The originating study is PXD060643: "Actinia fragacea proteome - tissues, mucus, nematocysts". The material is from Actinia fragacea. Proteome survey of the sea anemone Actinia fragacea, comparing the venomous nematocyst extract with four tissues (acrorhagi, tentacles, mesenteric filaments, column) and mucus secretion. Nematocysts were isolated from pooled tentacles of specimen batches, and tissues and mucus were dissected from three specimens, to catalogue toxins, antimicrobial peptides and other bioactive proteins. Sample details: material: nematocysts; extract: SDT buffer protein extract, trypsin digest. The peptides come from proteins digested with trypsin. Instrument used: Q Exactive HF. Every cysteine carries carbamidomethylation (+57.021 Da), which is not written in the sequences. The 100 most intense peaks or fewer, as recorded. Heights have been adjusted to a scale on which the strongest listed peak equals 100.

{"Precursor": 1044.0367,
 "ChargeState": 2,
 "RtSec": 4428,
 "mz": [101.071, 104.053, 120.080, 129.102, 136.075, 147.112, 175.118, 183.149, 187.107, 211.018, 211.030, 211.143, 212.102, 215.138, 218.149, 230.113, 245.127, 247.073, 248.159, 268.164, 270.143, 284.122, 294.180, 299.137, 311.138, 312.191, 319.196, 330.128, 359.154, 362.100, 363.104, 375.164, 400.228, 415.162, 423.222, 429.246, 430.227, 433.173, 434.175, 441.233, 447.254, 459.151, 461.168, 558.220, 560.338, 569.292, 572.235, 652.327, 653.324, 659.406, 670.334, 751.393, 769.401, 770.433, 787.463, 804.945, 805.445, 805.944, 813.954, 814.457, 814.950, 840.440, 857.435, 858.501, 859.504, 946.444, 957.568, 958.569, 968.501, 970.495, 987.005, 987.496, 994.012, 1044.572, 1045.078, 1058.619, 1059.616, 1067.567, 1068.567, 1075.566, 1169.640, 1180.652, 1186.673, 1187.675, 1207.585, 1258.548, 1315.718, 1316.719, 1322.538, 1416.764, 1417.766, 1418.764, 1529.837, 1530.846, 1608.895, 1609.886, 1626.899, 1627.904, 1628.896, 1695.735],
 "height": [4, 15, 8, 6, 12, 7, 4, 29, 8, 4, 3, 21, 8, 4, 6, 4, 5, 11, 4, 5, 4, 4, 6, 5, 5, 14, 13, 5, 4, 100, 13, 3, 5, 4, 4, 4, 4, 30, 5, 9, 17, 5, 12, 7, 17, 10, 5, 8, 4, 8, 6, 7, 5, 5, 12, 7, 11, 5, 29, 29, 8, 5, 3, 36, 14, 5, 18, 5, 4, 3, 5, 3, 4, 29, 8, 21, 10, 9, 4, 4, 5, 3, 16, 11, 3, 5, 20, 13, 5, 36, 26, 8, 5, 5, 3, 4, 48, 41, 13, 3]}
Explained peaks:
  147.112 y1 +K
  218.149 y2 +A
  319.196 y3 +T
  447.254 y4 +Q
  560.338 y5 +I
  659.406 y6 +V
  787.463 y7 +Q
  858.501 y8 +A
  957.568 y9 +V
  1058.619 y10 +T
  1186.673 y11 +Q
  1315.718 y12 +E
  1416.764 y13 +T
  1529.837 y14 +I
  1626.899 y15 +P
  813.954 y15++
  247.073 b2 +MD
  362.100 b3 +D
  461.168 b4 +V
  558.220 b5 +P
  129.102 y1-H2O
  429.246 y4-H2O
  430.227 y4-NH3
  770.433 y7-NH3
  1169.640 y11-NH3
  1608.895 y15-H2O
  1609.886 y15-NH3
  804.945 y15-H2O++
  805.445 y15-NH3++
  433.173 a4
  183.149 PI-CO internal
  211.143 PI internal
  212.102 QT-H2O internal
  215.138 IT internal
  230.113 QT internal
  294.180 PIT-H2O internal
  312.191 PIT internal
  330.128 DDV internal
  359.154 TEQ internal
  441.233 PITE internal
  569.292 PITEQ internal
  670.334 PITEQT internal
  101.071 immonium Q
  104.053 immonium M
  363.104 b3 iso1
  434.175 a4 iso1
  805.944 y15-NH3++ iso1
  814.457 y15++ iso1
  859.504 y8 iso1
  958.569 y9 iso1
  1059.616 y10 iso1
  1187.675 y11 iso1
  1316.719 y12 iso1
  1417.766 y13 iso1
  1418.764 y13 iso2
  1530.846 y14 iso1
  1627.904 y15 iso1
  1628.896 y15 iso2
Assignment: MDDVPITEQTVAQVIQTAK (near certain)
Formula: C89H151N23O32S
Precursor mass error: -1.3 ppm
Bond coverage: 17 of 18
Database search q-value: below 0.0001